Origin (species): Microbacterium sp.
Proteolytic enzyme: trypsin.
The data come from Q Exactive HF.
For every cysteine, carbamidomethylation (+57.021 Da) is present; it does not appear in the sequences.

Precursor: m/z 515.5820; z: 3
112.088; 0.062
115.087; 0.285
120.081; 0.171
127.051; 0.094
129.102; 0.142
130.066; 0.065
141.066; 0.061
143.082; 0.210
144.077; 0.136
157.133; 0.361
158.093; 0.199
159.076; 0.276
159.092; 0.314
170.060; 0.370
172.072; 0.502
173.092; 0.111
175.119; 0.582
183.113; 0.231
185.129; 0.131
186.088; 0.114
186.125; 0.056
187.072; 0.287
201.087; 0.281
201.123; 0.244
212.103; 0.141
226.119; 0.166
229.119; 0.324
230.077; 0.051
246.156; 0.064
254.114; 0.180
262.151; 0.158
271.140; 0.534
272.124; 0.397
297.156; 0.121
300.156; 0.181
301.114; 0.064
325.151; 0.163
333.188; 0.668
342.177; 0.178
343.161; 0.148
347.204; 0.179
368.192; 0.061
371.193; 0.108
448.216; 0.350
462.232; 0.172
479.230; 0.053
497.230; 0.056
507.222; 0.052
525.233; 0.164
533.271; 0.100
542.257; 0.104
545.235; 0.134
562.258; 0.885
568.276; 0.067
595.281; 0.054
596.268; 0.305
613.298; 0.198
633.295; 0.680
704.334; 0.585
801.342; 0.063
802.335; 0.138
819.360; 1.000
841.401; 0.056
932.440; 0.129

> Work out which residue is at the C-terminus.
Arginine (R).

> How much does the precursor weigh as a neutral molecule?
1543.724 Da, calculated as (m/z − 1.00728) × 3.

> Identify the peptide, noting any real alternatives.
NGVAEAAIDAANDASR (confidence 99%)

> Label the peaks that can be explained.
y8 819.36
y5 562.26
y6 633.30
y3 333.19
y7 704.33
y1 175.12
b3 271.14
b2 172.07
AEA internal 272.12
AI-CO internal 157.13
y4 448.22
ID internal 229.12
b7-NH3 596.27
DA internal 187.07
AA-CO internal 115.09
AE internal 201.09
AS internal 159.08
ID-CO internal 201.12
AA internal 143.08
y1-NH3 158.09
b7 613.30
VAE internal 300.16
b3-NH3 254.11
b4 342.18
b6-NH3 525.23
b4-NH3 325.15
y2 262.15
AEAA internal 343.16
y8-NH3 802.34
a2 144.08
y5-NH3 545.24
AI internal 185.13
y9 932.44
AN internal 186.09
AE-CO internal 173.09
VAEA internal 371.19
b6 542.26
AND internal 301.11
y8-H2O 801.34
imm(R-NH3) 112.09
AS-H2O internal 141.07
b9 841.40
b7-H2O 595.28
ND internal 230.08